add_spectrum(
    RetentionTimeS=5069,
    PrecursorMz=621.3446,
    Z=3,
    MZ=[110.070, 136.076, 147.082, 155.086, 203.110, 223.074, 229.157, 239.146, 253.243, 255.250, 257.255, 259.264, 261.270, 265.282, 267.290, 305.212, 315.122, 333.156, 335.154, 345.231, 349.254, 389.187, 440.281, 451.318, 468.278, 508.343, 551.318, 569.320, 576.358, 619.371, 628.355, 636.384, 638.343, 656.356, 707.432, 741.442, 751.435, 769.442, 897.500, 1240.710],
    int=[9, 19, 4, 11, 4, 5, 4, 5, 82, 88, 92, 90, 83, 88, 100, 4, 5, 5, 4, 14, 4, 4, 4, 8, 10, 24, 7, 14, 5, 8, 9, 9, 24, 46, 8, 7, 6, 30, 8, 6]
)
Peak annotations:
  451.32 y1+
  508.34 y2+
  707.43 y4+
  468.28 b1+
  569.32 b2+
  656.36 b3+
  769.44 b4+
  897.50 b5+
  619.37 y3-NH3+
  551.32 b2-H2O+
  638.34 b3-H2O+
  751.44 b4-H2O+
  440.28 a1+
  628.36 a3+
  741.44 a4+
  136.08 imm(Y)
  305.21 intact tag
Likeliest peptide: (+304.21)-YTSLQEEAQGK(+304.21)
ID confidence: 99%
Mods: a TMTpro tag on the N-terminus and a TMTpro tag on K11 | Error: +2.2 ppm | Explained intensity: 25% | Bond coverage: 8 of 10 | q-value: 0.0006 | Neutral mass: 1861.012 Da

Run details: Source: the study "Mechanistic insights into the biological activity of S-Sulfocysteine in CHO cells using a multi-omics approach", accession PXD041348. The sample originates from Cricetulus griseus. The study examines how S-sulfocysteine, a cysteine derivative used in feeds, is taken up and metabolized by antibody-producing CHO-K1 GS cells during a fed-batch process. Cells fed cysteine or S-sulfocysteine were sampled over culture days for metabolomics and TMT-based proteomics. These runs are high-pH fractions of one TMT-multiplexed day-10 proteome sample. The sample: run type: fraction series; strain: CHO-K1 GS; material: cells; extract: tryptic peptides, high pH reversed-phase fraction; fraction: fraction 2. Digest: trypsin. For these measurements the instrument was timsTOF Pro.